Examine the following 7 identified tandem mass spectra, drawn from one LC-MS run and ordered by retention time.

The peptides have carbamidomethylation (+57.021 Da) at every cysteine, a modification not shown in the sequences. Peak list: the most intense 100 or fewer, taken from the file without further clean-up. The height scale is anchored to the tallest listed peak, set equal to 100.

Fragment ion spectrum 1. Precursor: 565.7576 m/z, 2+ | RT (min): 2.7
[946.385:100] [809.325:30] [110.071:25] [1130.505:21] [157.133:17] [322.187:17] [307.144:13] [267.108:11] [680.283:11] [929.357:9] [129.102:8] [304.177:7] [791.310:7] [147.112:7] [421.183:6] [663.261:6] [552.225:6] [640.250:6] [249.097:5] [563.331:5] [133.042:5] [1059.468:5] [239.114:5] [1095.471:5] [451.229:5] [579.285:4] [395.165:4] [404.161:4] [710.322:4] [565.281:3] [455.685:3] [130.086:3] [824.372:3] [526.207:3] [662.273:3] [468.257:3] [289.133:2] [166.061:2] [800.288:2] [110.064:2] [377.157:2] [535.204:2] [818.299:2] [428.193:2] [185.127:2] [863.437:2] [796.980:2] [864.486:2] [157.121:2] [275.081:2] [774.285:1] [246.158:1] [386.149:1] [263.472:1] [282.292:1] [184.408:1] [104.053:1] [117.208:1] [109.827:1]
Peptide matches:
1) AIHEQMNCK, 99%
Mods: only the fixed ones
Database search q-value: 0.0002
Fragment annotation: 104.053 is immonium M | 110.071 is immonium H | 129.102 is y(1)-H2O | 130.086 is y(1)-NH3 | 133.042 is immonium C(cam) | 147.112 is y(1) | 157.133 is a(2) | 185.127 is b(2) | 239.114 is int(HE-CO) | 249.097 is int(HE-H2O) | 267.108 is int(HE) | 275.081 is int(NC) | 289.133 is y(2)-H2O | 304.177 is b(3)-H2O | 307.144 is y(2) | 322.187 is b(3) | 377.157 is int(HEQ-H2O) | 395.165 is int(HEQ) | 404.161 is y(3)-NH3 | 421.183 is y(3) | 451.229 is b(4) | 526.207 is int(HEQM) | 535.204 is y(4)-NH3 | 552.225 is y(4) | 579.285 is b(5) | 663.261 is y(5)-NH3 | 680.283 is y(5) | 710.322 is b(6) | 791.310 is y(6)-H2O | 809.325 is y(6) | 824.372 is b(7) | 929.357 is y(7)-NH3 | 946.385 is y(7) | 1059.468 is y(8) | 1130.505 is p

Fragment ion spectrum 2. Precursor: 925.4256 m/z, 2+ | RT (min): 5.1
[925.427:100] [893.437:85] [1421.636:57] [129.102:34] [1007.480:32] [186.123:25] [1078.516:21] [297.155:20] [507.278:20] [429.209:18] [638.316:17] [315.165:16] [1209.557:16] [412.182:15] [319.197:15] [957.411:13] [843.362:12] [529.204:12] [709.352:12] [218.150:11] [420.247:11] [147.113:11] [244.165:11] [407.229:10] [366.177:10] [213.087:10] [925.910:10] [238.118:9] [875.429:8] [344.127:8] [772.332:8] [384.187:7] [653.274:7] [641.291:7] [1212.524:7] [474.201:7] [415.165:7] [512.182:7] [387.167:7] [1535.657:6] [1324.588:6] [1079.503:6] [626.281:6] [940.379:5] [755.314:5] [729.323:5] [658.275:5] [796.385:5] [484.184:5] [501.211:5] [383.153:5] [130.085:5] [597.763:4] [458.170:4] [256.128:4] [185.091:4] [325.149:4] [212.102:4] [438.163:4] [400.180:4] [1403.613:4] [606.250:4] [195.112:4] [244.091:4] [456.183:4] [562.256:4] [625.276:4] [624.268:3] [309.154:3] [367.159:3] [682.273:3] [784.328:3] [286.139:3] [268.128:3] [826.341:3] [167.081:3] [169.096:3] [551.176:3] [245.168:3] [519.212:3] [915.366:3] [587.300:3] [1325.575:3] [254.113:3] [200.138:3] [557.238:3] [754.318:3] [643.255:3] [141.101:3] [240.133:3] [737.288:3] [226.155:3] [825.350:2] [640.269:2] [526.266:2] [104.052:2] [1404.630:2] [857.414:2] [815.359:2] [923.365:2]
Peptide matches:
1) GKENPDMANPSAMSTTAK, 99%
Mods: none
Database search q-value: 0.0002
Fragment annotation: 104.052 is immonium M | 129.102 is y(1)-H2O | 130.085 is y(1)-NH3 | 147.113 is y(1) | 167.081 is int(PS-H2O) | 169.096 is b(2)-NH3 | 185.091 is int(PS) | 186.123 is b(2) | 200.138 is y(2)-H2O | 212.102 is int(NP) | 213.087 is int(PD) | 218.150 is y(2) | 238.118 is int(PSA-H2O) | 244.091 is int(EN) | 256.128 is int(PSA) | 297.155 is b(3)-H2O | 315.165 is b(3) | 319.197 is y(3) | 344.127 is int(PDM) | 387.167 is int(PSAM) | 412.182 is b(4)-NH3 | 415.165 is int(PDMA) | 420.247 is y(4) | 429.209 is b(4) | 458.170 is int(NPDM) | 474.201 is int(PSAMS) | 507.278 is y(5) | 526.266 is b(5) | 529.204 is int(PDMAN) | 597.763 is b(12)-H2O++ | 638.316 is y(6) | 641.291 is b(6) | 709.352 is y(7) | 754.318 is b(7)-H2O | 772.332 is b(7) | 796.385 is y(8) | 825.350 is b(8)-H2O | 826.341 is b(8)-NH3 | 843.362 is b(8) | 875.429 is y(9)-H2O | 893.437 is y(9) | 925.427 is p++ | 940.379 is b(9)-NH3 | 957.411 is b(9) | 1007.480 is y(10) | 1078.516 is y(11) | 1209.557 is y(12) | 1212.524 is b(12) | 1324.588 is y(13) | 1421.636 is y(14)

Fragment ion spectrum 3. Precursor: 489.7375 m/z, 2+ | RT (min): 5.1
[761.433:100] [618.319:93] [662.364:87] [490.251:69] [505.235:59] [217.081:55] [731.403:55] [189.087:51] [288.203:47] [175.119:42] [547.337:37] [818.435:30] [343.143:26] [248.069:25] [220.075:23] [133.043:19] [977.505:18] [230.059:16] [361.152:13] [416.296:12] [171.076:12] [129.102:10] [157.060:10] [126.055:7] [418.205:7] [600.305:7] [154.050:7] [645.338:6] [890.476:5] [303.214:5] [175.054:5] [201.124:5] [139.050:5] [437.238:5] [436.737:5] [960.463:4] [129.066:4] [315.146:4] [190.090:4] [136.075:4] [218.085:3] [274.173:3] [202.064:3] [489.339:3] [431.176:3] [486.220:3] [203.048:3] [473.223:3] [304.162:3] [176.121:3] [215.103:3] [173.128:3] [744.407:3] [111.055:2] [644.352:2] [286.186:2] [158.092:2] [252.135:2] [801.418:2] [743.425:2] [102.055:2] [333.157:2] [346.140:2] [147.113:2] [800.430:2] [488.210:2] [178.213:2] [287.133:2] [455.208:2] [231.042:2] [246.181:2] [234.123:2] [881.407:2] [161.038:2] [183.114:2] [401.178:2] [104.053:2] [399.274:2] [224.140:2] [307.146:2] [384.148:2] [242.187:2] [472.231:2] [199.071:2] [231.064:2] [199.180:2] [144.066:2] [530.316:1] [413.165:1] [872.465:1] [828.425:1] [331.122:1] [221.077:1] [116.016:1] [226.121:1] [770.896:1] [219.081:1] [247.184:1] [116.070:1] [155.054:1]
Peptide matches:
1) CSILSNER, 99%
Mods: only the fixed ones
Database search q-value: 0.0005
Fragment annotation: 102.055 is immonium E | 133.043 is a(1) | 158.092 is y(1)-NH3 | 173.128 is int(SI-CO) | 175.119 is y(1) | 176.121 is y(1) isotope | 183.114 is int(SI-H2O) | 201.124 is int(SI) | 220.075 is a(2) | 221.077 is a(2) isotope | 230.059 is b(2)-H2O | 231.064 is b(2)-H2O isotope | 248.069 is b(2) | 287.133 is y(2)-NH3 | 304.162 is y(2) | 331.122 is int(SNE) | 333.157 is a(3) | 343.143 is b(3)-H2O | 361.152 is b(3) | 401.178 is y(3)-NH3 | 418.205 is y(3) | 505.235 is y(4) | 600.305 is y(5)-H2O | 618.319 is y(5) | 731.403 is y(6) | 800.430 is y(7)-H2O | 818.435 is y(7)

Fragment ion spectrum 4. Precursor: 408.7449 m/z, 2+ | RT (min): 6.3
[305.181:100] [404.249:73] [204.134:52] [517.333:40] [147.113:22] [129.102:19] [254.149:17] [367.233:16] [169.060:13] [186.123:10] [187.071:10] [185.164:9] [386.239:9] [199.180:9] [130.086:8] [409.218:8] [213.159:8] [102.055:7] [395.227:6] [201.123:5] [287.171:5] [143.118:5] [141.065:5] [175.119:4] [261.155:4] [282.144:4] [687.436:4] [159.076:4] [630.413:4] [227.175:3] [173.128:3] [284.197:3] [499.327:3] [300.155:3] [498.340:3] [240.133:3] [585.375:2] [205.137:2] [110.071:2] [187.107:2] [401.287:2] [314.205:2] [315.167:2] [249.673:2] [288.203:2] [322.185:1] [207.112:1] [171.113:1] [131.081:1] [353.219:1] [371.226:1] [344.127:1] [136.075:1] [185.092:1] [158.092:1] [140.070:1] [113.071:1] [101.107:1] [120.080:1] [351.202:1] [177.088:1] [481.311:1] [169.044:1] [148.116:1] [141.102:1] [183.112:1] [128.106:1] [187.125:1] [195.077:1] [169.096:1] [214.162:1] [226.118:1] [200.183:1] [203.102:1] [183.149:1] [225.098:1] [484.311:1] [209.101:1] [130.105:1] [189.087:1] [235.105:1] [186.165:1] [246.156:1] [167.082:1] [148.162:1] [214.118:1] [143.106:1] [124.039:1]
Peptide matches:
1) EGIIVTGK, 99%
Mods: none
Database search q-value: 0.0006
Fragment annotation: 101.107 is immonium K | 102.055 is a(1) | 129.102 is y(1)-H2O | 130.086 is y(1)-NH3 | 130.105 is y(1)-H2O isotope | 143.118 is int(GI-CO) | 147.113 is y(1) | 148.116 is y(1) isotope | 159.076 is a(2) | 169.060 is b(2)-H2O | 171.113 is int(GI) | 173.128 is int(VT-CO) | 183.112 is int(VT-H2O) | 185.164 is int(IV-CO) | 186.123 is y(2)-H2O | 186.165 is int(IV-CO) isotope | 187.071 is b(2) | 187.107 is y(2)-NH3 | 199.180 is int(II-CO) | 200.183 is int(II-CO) isotope | 201.123 is int(VT) | 204.134 is y(2) | 205.137 is y(2) isotope | 213.159 is int(IV) | 214.162 is int(IV) isotope | 227.175 is int(II) | 282.144 is b(3)-H2O | 284.197 is int(GII) | 287.171 is y(3)-H2O | 300.155 is b(3) | 305.181 is y(3) | 314.205 is int(IVT) | 371.226 is int(IVTG) | 386.239 is y(4)-H2O | 395.227 is b(4)-H2O | 404.249 is y(4) | 499.327 is y(5)-H2O | 517.333 is y(5) | 630.413 is y(6) | 687.436 is y(7)

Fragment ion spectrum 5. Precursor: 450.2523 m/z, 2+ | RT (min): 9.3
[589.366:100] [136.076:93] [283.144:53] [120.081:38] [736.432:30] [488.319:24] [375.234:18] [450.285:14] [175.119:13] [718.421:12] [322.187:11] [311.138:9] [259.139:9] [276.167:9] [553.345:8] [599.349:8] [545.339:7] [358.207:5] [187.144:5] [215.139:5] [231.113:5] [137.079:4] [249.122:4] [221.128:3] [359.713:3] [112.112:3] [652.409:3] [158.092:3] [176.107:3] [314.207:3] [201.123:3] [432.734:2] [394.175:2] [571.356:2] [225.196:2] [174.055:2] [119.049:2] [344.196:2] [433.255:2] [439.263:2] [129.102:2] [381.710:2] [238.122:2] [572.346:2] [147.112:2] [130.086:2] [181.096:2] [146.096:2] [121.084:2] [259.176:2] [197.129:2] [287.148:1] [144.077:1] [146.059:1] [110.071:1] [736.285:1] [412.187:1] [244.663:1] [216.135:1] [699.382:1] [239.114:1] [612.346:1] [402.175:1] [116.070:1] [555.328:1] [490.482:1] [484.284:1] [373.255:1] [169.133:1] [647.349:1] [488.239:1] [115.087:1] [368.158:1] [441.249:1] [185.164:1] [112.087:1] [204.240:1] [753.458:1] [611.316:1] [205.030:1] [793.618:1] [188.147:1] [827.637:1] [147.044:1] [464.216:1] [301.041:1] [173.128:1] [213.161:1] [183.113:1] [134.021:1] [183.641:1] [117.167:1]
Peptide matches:
1) YFTLVTR, 99%
Mods: none
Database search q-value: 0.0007
Fragment annotation: 112.087 is immonium R-NH3 | 120.081 is immonium F | 121.084 is immonium F isotope | 136.076 is immonium Y | 137.079 is immonium Y isotope | 158.092 is y(1)-NH3 | 173.128 is int(VT-CO) | 175.119 is y(1) | 183.113 is int(VT-H2O) | 185.164 is int(LV-CO) | 187.144 is int(TL-CO) | 188.147 is int(TL-CO) isotope | 197.129 is int(TL-H2O) | 201.123 is int(VT) | 213.161 is int(LV) | 215.139 is int(TL) | 221.128 is int(FT-CO) | 231.113 is int(FT-H2O) | 244.663 is y(4)++ | 249.122 is int(FT) | 259.139 is y(2)-NH3 | 276.167 is y(2) | 283.144 is a(2) | 311.138 is b(2) | 314.207 is int(TLV) | 358.207 is y(3)-NH3 | 359.713 is y(6)-H2O++ | 375.234 is y(3) | 394.175 is b(3)-H2O | 412.187 is b(3) | 441.249 is p-H2O++ | 488.319 is y(4) | 571.356 is y(5)-H2O | 589.366 is y(5) | 718.421 is y(6)-H2O | 736.432 is y(6)

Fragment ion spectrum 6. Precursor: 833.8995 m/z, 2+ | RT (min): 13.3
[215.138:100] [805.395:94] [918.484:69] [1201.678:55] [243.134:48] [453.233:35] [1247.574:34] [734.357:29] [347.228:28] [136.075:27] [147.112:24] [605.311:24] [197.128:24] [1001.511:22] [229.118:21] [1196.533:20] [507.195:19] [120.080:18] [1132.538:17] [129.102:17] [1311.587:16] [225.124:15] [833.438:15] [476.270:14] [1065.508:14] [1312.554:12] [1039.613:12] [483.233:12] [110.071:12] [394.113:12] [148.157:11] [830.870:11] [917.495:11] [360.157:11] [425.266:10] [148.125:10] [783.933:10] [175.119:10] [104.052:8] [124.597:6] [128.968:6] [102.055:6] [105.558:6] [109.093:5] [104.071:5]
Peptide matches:
1) ELLDMM[+15.9949]IAEEESLK, 98%
Mods: oxidation on M6
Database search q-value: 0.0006
Fragment annotation: 102.055 is a(1) | 104.052 is immonium M | 129.102 is y(1)-H2O | 147.112 is y(1) | 215.138 is a(2) | 225.124 is b(2)-H2O | 229.118 is int(LD) | 243.134 is b(2) | 347.228 is y(3) | 360.157 is int(LDM) | 453.233 is b(4)-H2O | 476.270 is y(4) | 507.195 is int(LDMM[+15.9949]) | 605.311 is y(5) | 734.357 is y(6) | 805.395 is y(7) | 918.484 is y(8) | 1001.511 is y(9)-CH4SO | 1065.508 is y(9) | 1196.533 is y(10) | 1247.574 is y(11)-CH4SO | 1311.587 is y(11)

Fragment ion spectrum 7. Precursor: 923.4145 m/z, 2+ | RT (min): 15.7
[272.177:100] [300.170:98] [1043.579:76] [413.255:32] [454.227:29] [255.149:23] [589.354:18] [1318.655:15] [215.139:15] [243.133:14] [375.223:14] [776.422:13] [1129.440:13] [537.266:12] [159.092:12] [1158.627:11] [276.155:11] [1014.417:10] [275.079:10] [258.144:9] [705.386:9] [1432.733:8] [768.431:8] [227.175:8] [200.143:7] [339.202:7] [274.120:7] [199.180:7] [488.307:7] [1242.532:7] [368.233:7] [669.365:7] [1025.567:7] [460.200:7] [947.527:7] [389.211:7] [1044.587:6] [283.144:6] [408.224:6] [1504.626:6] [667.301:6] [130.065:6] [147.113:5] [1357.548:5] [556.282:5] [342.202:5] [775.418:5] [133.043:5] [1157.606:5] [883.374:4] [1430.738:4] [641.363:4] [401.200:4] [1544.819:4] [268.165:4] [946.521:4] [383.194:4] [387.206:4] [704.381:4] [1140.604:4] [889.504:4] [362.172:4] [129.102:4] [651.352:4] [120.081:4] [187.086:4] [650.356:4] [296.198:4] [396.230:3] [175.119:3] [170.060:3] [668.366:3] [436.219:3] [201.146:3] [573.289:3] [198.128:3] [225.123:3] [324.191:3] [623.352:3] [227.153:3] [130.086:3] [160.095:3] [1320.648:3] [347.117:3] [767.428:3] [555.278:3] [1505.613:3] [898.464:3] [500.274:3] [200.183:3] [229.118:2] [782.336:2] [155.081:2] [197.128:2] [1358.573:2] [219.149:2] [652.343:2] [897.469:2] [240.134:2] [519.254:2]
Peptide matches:
1) ELVFDIDMTDYDDVR, 90%
Mods: none
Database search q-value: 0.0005
Fragment annotation: 120.081 is immonium F | 175.119 is y(1) | 215.139 is a(2) | 225.123 is b(2)-H2O | 243.133 is b(2) | 324.191 is b(3)-H2O | 342.202 is b(3) | 389.211 is y(3) | 667.301 is y(5) | 782.336 is y(6) | 883.374 is y(7) | 1014.417 is y(8) | 1129.440 is y(9) | 1242.532 is y(10) | 1357.548 is y(11) | 1504.626 is y(12)

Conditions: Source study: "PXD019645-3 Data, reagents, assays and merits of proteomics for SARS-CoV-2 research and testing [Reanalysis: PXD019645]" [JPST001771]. The sample: material: cells. Enzyme: trypsin. Recorded on Orbitrap Fusion Lumos.